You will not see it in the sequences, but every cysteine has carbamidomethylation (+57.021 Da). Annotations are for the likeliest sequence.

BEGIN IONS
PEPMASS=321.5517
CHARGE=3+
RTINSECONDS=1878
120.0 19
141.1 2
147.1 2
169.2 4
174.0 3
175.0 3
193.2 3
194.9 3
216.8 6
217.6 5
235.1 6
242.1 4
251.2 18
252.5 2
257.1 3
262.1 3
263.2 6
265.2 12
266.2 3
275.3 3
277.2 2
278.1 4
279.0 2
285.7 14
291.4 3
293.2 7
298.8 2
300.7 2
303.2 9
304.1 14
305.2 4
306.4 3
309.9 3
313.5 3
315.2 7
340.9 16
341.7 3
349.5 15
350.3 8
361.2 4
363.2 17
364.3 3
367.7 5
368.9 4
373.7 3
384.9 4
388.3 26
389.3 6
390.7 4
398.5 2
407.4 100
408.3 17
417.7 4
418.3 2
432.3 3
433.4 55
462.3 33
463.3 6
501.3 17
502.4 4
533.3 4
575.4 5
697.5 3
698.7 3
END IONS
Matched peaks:
- y1, 147.1
- y3, 388.3
- y4, 501.3
- y4(2+), 251.2
- y5(2+), 300.7
- y6, 697.5
- y6(2+), 349.5
- y8(2+), 433.4
- b4, 363.2
- b5, 462.3
- b6, 575.4
- y6-17(2+), 340.9
- b4 13C, 364.3
- y3 13C, 389.3
- b5 13C, 463.3
- y4 13C, 502.4
Peptide matches: {"PPAPVLLKK": 0.99}
Monoisotopic mass: 961.6324 Da | Precursor error: +0.9 ppm | Cleavages seen: 6 of 8 | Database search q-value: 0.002 | Protein: Large ribosomal subunit protein uL11 (rplK, P0A0F1) | Neutral mass: 961.633 Da | Peptide ends: one end was not made by the enzyme | Order taken from the database: P2-A3, L7-K8

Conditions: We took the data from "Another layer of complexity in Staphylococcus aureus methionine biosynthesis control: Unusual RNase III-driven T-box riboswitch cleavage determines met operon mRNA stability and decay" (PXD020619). The sample material stems from Staphylococcus aureus subsp. aureus str. Newman. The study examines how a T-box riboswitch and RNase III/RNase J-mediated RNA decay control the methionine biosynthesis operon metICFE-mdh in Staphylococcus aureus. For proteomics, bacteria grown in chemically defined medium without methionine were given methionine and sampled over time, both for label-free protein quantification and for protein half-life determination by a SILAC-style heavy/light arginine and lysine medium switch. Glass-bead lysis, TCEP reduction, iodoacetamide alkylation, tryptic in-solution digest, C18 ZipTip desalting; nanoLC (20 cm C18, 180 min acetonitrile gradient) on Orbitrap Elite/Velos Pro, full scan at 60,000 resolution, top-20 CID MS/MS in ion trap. Sample conditions: strain: Newman; material: cells; medium: chemically defined medium without methionine; treatment: methionine addition after methionine deprivation; dose: 10 mM methionine; time: 240 min after methionine addition; method: Orbitrap Elite, label-free. The protein sample was treated with trypsin for digestion. Fragmentation mode: CID. Fragment masses are of low resolution, good to about 0.5 m/z.